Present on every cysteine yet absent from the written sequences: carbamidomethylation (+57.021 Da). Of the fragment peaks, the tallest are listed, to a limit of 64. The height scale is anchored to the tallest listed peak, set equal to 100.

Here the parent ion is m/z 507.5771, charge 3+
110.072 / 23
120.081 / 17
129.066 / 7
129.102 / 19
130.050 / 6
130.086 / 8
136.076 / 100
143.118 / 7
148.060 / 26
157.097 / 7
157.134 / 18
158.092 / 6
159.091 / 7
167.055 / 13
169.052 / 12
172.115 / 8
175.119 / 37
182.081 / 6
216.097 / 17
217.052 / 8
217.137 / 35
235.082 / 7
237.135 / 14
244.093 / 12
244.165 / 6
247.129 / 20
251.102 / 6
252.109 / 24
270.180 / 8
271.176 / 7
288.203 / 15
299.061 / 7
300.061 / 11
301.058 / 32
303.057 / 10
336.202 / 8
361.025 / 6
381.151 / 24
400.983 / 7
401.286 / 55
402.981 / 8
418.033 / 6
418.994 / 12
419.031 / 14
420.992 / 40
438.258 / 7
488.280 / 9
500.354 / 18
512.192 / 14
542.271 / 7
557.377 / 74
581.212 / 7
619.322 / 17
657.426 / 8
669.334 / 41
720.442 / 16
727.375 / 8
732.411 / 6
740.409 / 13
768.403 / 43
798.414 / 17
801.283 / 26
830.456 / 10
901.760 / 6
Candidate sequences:
  NHEMSSDYGVLLR 99%
Observed mass: 1519.709 Da
Peak identities: {"110.072": "imm. H", "129.102": "int. GV-CO", "136.076": "imm. Y", "157.097": "int. GV", "158.092": "y1-NH3+", "175.119": "y1+", "235.082": "b2-NH3+", "252.109": "b2+", "270.180": "int. GVL", "271.176": "y2-NH3+", "288.203": "y2+", "381.151": "b3+", "401.286": "y3+", "500.354": "y4+", "512.192": "b4+", "557.377": "y5+", "581.212": "b5-H2O+", "720.442": "y6+", "801.283": "b7+"}

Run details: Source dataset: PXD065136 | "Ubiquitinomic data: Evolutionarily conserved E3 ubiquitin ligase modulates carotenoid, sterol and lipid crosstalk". Sample origin: Phaffia rhodozyma. The sample: strain: CBS 6938; material: cells; time: 12 h culture; extract: K-ε-GG ubiquitin remnant peptide enrichment. Digestion of the proteins employed trypsin. Instrument: Q Exactive HF-X; fragmentation: HCD.